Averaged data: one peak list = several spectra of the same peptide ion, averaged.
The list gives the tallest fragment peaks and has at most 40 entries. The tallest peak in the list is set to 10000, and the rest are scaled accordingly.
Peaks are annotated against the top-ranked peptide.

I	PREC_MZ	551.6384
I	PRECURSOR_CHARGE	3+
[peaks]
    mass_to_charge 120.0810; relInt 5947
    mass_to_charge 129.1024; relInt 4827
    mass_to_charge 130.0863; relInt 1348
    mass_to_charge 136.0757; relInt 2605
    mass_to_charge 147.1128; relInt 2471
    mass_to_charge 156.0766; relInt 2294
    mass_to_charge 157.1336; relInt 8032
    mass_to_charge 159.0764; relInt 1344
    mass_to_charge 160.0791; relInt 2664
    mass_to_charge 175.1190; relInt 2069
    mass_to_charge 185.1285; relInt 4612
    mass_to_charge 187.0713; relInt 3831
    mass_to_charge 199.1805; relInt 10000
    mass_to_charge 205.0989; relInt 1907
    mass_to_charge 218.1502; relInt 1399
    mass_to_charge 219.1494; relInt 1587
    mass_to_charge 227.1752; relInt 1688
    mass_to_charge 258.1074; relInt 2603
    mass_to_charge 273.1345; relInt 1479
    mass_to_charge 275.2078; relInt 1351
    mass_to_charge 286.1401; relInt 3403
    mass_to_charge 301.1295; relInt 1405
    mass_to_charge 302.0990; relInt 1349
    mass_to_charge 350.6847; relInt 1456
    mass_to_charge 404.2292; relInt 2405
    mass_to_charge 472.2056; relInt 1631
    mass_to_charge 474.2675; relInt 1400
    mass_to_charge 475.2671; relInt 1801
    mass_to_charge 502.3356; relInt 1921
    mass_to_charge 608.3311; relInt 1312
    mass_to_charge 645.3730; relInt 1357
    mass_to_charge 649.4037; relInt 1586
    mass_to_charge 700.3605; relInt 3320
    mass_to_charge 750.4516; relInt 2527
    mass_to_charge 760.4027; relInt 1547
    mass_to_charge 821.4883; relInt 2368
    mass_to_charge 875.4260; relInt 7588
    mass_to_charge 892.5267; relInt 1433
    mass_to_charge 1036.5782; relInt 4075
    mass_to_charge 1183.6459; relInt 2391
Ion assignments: 147.1128 [y1], 275.2078 [y2], 502.3356 [y5], 649.4037 [y6], 750.4516 [y7], 821.4883 [y8], 892.5267 [y9], 1036.5782 [y11], 1183.6459 [y12], 185.1285 [b2], 129.1024 [y1-H2O], 130.0863 [y1-NH3], 157.1336 [a2], 258.1074 [int AGE], 286.1401 [int GEV], 120.0810 [imm. F]
Candidate: LAGEVFGSAATFGAVKK
Estimated confidence: 99%
Competing matches: none
Chemical formula: C76H121N19O22
Theoretical neutral mass: 1651.8934 Da
Backbone bonds with an ion: 10 of 16
Source protein: 3-dehydroquinate dehydratase (aroD, P05194)
Residues: 214-230
Species: Escherichia coli
Order not shown by the fragments: L1-A2, G3-V5, G7-S8, G13-V15

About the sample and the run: Material from Escherichia coli was analysed. Fragmentation | HCD.